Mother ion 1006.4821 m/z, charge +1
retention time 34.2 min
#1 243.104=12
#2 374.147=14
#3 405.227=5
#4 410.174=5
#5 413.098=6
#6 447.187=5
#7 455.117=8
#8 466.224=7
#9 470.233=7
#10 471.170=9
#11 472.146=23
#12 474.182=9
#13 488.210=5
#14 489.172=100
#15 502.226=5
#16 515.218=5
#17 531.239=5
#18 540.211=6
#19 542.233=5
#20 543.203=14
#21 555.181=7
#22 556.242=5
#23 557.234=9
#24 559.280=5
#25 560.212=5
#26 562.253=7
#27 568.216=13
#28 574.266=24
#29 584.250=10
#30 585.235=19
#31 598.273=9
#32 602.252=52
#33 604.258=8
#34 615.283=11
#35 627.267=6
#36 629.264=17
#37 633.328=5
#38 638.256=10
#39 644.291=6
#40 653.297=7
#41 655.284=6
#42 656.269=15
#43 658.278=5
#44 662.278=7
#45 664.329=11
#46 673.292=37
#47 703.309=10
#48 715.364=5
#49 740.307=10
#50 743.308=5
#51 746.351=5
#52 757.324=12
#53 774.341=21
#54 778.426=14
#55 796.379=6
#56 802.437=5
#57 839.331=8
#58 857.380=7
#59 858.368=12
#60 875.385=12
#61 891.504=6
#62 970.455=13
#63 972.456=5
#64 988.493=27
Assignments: 405.227 is y(4), 633.328 is y(6), 243.104 is b(2), 374.147 is b(3), 489.172 is b(4), 602.252 is b(5), 673.292 is b(6), 774.341 is b(7), 875.385 is b(8), 471.170 is b(4)-H2O, 472.146 is b(4)-NH3, 584.250 is b(5)-H2O, 585.235 is b(5)-NH3, 655.284 is b(6)-H2O, 656.269 is b(6)-NH3, 757.324 is b(7)-NH3, 857.380 is b(8)-H2O, 858.368 is b(8)-NH3, 574.266 is a(5), 746.351 is a(7), 488.210 is QMDI internal
Leading candidate: NQMDIATTL
Probability correct: 99%
Close rivals: none in contention
Elemental formula: C41H71N11O16S | Matched intensity: 54% | Source protein: Ankyrin-3 (ANK3, Q12955) | Organism: Homo sapiens | Measured neutral mass: 1005.475 Da

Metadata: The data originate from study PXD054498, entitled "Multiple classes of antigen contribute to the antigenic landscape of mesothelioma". The sample was prepared from Homo sapiens. The sample: material: pleural effusion cells; clinical group: epithelioid malignant pleural mesothelioma; extract: HLA class I peptides (W6/32 immunoprecipitation). Undigested sample; no protease applied. MS instrument: Bruker Daltonics timsTOF series.